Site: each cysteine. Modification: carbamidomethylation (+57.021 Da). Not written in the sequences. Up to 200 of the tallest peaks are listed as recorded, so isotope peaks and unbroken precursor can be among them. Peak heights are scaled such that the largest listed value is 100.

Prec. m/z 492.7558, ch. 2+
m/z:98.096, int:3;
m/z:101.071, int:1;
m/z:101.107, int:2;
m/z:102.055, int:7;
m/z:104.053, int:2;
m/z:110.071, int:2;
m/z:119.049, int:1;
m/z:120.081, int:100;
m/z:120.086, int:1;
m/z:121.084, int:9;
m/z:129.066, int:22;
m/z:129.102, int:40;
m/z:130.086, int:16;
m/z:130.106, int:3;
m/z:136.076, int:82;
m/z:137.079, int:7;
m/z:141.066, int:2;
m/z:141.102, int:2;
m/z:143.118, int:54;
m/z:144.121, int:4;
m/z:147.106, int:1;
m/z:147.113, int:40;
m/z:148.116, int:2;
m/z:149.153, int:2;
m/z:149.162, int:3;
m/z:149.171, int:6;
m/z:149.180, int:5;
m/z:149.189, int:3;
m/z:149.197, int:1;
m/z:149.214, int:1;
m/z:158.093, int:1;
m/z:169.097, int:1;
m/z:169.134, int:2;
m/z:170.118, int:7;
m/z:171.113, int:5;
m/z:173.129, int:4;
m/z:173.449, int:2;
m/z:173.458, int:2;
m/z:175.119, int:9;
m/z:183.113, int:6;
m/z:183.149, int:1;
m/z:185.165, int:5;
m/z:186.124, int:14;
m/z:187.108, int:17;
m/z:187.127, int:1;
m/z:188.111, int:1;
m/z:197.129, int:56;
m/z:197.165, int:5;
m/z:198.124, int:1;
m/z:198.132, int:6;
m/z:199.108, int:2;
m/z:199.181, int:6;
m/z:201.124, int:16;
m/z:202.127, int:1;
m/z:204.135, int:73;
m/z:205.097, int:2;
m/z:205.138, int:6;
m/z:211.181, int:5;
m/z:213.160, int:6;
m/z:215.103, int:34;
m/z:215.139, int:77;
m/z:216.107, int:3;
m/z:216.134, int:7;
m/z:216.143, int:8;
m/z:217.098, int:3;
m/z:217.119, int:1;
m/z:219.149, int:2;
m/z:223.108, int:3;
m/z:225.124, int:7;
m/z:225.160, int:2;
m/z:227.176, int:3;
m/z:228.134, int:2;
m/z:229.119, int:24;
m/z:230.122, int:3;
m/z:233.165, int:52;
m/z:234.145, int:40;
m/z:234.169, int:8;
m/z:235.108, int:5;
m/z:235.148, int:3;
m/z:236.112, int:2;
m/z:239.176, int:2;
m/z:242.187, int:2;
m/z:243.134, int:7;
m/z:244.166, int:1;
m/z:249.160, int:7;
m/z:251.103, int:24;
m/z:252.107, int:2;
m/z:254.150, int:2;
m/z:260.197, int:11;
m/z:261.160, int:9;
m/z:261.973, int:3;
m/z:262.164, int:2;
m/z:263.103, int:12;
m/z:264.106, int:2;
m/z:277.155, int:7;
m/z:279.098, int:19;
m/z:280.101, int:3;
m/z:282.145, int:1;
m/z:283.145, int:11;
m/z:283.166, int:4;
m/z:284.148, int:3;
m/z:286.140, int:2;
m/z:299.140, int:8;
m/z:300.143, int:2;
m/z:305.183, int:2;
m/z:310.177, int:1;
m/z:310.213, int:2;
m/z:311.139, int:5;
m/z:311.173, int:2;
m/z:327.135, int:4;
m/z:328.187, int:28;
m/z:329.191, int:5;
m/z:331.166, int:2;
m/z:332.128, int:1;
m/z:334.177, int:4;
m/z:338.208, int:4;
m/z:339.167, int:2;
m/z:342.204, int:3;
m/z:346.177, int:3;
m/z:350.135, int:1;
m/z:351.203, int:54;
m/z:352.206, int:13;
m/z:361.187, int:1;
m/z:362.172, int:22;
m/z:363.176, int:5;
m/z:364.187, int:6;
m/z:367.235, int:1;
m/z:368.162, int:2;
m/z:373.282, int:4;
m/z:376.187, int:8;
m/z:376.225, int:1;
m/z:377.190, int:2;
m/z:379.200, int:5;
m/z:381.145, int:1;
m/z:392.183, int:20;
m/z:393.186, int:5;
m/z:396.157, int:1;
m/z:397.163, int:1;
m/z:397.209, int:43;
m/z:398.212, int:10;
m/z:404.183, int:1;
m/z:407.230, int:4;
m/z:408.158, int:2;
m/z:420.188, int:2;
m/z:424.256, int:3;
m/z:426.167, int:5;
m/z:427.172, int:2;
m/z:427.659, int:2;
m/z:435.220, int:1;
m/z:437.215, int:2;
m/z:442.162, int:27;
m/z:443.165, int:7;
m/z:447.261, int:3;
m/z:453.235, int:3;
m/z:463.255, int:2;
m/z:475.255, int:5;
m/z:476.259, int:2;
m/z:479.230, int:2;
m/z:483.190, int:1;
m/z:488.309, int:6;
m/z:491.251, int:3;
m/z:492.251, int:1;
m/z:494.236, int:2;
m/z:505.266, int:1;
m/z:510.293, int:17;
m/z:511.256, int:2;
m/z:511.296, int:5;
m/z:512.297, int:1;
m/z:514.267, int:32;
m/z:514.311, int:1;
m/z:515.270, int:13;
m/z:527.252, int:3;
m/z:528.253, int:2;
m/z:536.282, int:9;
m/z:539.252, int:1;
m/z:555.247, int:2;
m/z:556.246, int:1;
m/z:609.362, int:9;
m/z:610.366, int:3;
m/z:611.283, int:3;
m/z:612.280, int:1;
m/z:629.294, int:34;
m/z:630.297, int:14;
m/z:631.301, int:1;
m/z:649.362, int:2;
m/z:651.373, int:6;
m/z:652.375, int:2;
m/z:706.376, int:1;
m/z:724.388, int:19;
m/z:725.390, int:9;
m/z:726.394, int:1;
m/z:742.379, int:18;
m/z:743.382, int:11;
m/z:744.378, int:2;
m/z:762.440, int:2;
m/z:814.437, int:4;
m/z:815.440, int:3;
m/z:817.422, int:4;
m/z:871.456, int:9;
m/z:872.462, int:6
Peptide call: EILDYFGK (confident, 99%)
Mods: none; Chemical formula: C47H69N9O14; Explained intensity: 44%; Bond coverage: 6 of 7; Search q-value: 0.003; Protein match: Bifunctional 3-dehydroquinate synthase/phosphatase (aroB, Q8RF47); Protein's organism: Fusobacterium nucleatum; Precursor neutral mass: 983.497 Da; Order taken from the database: E1-I2
Annotation: 147.113: y1 +K | 204.135: y2 +G | 351.203: y3 +F | 514.267: y4 +Y | 629.294: y5 +D | 742.379: y6 +L | 243.134: b2 +EI | 129.102: y1-18 | 130.086: y1-17 | 186.124: y2-18 | 187.108: y2-17 | 334.177: y3-17 | 611.283: y5-18 | 225.124: b2-18 | 338.208: b3-18 | 453.235: b4-18 | 102.055: a1 | 215.139: a2 | 342.204: internal ILD | 368.162: internal YFG | 392.183: internal LDY | 426.167: internal DYF | 483.190: internal DYFG | 505.266: internal ILDY | 539.252: internal LDYF | 101.107: imm(K) | 120.081: imm(F) | 136.076: imm(Y) | 121.084: imm(F) iso1 | 130.106: y1-18 iso1 | 137.079: imm(Y) iso1 | 148.116: y1 iso1 | 187.127: y2-18 iso1 | 188.111: y2-17 iso1 | 205.138: y2 iso1 | 216.143: a2 iso1 | 352.206: y3 iso1 | 393.186: internal LDY iso1 | 427.172: internal DYF iso1 | 515.270: y4 iso1 | 612.280: y5-18 iso1 | 630.297: y5 iso1 | 631.301: y5 iso2 | 743.382: y6 iso1
Probably co-isolated: LFDVLYSK, 2+, precursor 492.77. Ions: 234.145: y2 | 261.160: b2 | 376.187: b3 | 397.209: y3 | 475.255: b4 | 510.293: y4 | 609.362: y5 | 724.388: y6 | 871.456: y7

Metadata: The sample under study is from Fusobacterium nucleatum subsp. nucleatum ATCC 23726. Conditions of this sample: strain: ATCC 23726; material: cells; genome: NZ_CP028109.1. Proteins were subjected to digestion with trypsin. The spectra come from Orbitrap Fusion, and fragmentation was by HCD.